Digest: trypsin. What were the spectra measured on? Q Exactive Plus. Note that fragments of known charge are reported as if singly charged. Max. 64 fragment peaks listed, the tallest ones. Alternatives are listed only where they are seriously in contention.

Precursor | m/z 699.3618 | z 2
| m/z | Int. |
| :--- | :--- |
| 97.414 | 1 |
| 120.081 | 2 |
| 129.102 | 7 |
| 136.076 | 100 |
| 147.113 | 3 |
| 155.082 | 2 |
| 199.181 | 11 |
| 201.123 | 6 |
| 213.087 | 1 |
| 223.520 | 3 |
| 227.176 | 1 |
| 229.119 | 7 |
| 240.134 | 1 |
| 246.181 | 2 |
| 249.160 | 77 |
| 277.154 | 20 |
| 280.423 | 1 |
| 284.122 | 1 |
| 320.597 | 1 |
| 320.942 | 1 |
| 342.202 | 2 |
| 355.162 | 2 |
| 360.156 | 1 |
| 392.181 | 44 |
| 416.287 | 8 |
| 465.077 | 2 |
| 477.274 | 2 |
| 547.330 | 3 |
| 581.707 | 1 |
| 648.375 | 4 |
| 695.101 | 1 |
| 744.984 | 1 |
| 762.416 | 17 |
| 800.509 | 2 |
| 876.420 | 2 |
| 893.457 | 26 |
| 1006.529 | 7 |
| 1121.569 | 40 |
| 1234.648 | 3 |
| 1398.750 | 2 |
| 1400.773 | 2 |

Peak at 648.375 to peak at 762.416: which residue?
The peaks are 114.041 apart, matching asparagine (N) with residue mass 114.043.

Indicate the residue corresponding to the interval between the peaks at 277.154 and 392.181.
Peak-to-peak difference 115.027; matches aspartate (D), residue mass 115.027.

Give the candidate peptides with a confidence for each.
YLDIMNTMGLVK, probability 99%

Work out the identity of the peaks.
136.076 imm. Y | 249.160 a2 | 392.181 b3 | 1121.569 y10 | 893.457 y8 | 277.154 b2 | 762.416 y7 | 416.287 y4 | 229.119 internal LD | 129.102 y1-H2O | 201.123 internal LD-CO | 648.375 y6 | 547.330 y5 | 1234.648 y11 | 147.113 y1 | 246.181 y2 | 342.202 internal LDI | 360.156 internal DIM

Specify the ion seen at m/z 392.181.
m/z 392.181 is due to b3, that is, the first 3 residues (YLD), charge 1+.

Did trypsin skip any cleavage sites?
Zero.

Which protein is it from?
Uncharacterized protein (NVIE_016560, A0A060HH70), residues 44 to 55.